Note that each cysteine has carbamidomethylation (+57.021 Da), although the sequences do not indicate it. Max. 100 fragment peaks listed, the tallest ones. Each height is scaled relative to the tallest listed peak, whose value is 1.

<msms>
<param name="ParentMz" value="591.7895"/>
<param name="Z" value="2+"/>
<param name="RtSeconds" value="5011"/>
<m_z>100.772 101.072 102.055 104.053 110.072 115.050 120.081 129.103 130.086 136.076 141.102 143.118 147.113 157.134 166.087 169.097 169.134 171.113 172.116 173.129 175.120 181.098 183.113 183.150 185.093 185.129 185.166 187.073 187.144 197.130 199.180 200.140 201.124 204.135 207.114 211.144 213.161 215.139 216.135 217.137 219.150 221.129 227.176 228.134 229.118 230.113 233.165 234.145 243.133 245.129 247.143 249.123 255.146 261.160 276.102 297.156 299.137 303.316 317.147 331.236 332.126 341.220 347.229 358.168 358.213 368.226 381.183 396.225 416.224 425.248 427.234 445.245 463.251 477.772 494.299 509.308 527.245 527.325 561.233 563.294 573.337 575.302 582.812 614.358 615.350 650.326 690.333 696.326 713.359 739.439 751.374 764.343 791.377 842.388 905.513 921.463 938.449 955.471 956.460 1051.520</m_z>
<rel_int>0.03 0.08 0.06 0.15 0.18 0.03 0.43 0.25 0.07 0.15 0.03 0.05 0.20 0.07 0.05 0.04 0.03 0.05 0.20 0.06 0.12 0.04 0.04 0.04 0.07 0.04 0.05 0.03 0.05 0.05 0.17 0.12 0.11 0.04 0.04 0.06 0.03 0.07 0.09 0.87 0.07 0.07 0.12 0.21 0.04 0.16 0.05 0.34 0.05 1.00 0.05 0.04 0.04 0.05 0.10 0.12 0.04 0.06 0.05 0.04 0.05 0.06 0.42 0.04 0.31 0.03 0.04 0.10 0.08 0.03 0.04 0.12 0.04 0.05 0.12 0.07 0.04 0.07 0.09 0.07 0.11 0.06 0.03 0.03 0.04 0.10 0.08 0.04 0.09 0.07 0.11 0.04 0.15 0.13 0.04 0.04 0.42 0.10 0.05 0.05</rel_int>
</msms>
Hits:
#1 MIFTDDELAK, firm
Modified residues: none
Precursor mass error: +0.5 ppm
Explained intensity: 38%
Bond coverage: 7 of 9
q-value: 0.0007
Neutral mass: 1181.564 Da
Stretches of unproven order: D6-E7, L8-A9
Fragment assignments: 102.055 Imm-E | 104.053 Imm-M | 120.081 Imm-F | 129.103 y1-H2O | 130.086 y1-NH3 | 147.113 y1 | 200.140 y2-H2O | 201.124 y2-NH3 | 217.137 a2 | 245.129 b2 | 331.236 y3 | 575.302 y5 | 690.333 y6 | 791.377 y7 | 938.449 y8 | 1051.520 y9

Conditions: Digested with trypsin. Fragmentation mode: HCD.